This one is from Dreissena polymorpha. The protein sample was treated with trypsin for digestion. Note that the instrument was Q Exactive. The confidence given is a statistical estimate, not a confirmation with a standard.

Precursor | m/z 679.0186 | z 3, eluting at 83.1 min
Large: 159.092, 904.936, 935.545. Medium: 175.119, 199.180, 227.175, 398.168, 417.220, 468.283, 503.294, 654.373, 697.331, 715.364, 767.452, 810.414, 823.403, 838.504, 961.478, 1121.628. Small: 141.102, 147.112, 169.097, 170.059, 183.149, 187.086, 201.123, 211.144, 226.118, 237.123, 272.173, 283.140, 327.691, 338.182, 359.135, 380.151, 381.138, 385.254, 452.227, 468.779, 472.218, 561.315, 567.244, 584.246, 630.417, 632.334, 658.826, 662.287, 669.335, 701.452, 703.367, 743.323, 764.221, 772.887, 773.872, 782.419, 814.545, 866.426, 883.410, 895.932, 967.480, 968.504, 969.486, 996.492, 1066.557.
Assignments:
904.94: y16++
199.18: a2
823.40: y15++
175.12: y1
227.18: b2
715.36: y13++
503.29: y5
961.48: y17++
703.37: y7
772.89: y14++
632.33: y6
1066.56: y10
658.83: y12++
895.93: y16-H2O++
967.48: y9
866.43: y8
969.49: b8
Peptide: ILYTDLIDVTYAEGIASR + a sodium ion in place of a proton (+21.982 Da) (site open)
Est. probability: 90%
Source protein: Glyoxylate reductase/hydroxypyruvate reductase (DPMN_168423, A0A9D4F1R7) | Protein positions: 175-192 | Protein's organism: Dreissena polymorpha | Measured neutral mass: 2034.034 Da